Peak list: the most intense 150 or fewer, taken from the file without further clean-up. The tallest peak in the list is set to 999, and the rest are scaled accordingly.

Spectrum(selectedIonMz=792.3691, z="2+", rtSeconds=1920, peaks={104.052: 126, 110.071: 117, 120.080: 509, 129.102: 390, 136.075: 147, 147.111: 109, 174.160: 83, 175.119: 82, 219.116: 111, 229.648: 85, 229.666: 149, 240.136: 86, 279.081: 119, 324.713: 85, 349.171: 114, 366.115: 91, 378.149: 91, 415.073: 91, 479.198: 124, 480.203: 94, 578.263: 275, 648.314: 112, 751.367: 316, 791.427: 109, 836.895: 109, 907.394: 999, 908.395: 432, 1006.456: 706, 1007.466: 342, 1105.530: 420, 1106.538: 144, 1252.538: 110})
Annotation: y(1) +K = 147.11, y(3) +SD = 349.17, y(6) +ALD = 648.31, y(9) +GSD = 907.39, y(10) +V = 1006.46, y(11) +V = 1105.53, b(4) = 479.20, b(5) +V = 578.26, y(1)-H2O = 129.10, int. MM[Oxidation] = 279.08, int. SMM[Oxidation] = 366.12, int. MM[Oxidation]V = 378.15, immonium M = 104.05, y(9) iso1 = 908.40, y(10) iso1 = 1007.47, y(11) iso1 = 1106.54
Top hit: LSMM[Oxidation]VVGSDALDSDK
Certainty: 0.70
Runners-up: LSM[Oxidation]MVVGSDALDSDK - 0.20
The fragments leave the site open.
Source protein: Acyl protein synthase/acyl-CoA reductase RfbN (VC_0251, Q9KV99)
Protein's organism: Vibrio cholerae
Precursor neutral mass: 1582.724 Da

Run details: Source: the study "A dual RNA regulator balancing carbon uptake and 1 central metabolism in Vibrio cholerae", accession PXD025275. The analysed material came from Vibrio cholerae O1 biovar El Tor str. N16961. Anti-FLAG co-immunoprecipitation from mid-log LB cultures; SP3 cleanup, reduction, alkylation, trypsin digestion; nanoLC on Acclaim PepMap C18 (50 cm) coupled to Q Exactive Plus; Proteome Discoverer SequestHT search. Sample details: material: cell lysate immunoprecipitate; genotype: wild type with empty vector control; treatment: anti-FLAG pull-down; medium: LB; time: mid-log phase. Digestion of the proteins employed trypsin. Run on Q Exactive Plus, fragmented with HCD.